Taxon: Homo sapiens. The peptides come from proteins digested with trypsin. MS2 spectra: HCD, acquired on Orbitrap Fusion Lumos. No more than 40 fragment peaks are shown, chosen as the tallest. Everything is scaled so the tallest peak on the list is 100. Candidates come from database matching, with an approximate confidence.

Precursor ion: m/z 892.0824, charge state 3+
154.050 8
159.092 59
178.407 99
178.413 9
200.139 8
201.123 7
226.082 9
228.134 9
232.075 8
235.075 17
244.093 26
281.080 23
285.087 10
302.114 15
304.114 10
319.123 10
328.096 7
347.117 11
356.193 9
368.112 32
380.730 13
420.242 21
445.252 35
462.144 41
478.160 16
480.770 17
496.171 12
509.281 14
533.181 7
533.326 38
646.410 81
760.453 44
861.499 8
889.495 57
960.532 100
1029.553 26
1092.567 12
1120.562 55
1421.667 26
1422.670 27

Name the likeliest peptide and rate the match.
#1 (tmtpro)-DLINEAC(cam)WDISSSGVNLQSM(ox)D 99%

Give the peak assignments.
960.532 [b6]; 646.410 [b3]; 159.092 [immonium W]; 889.495 [b5]; 1120.562 [b7]; 760.453 [b4]; 462.144 [int. C(cam)WD]; 533.326 [b2]; 368.112 [y3]; 1422.670 [b9 M+1]; 1421.667 [b9]; 244.093 [int. NE]; 281.080 [y2]; 420.242 [b1]; 235.075 [int. SM(ox)]; 478.160 [y4-H2O]; 302.114 [int. WD]; 1092.567 [a7]; 496.171 [y4]; 347.117 [int. C(cam)W]; 304.114 [y3-CH4SO]; 319.123 [int. SSSG]; 228.134 [int. IN]; 226.082 [int. NE-H2O]; 356.193 [int. NLQ]; 232.075 [int. AC(cam)]; 200.139 [int. IN-CO]; 861.499 [a5]; 533.181 [int. AC(cam)WD]; 201.123 [int. IS]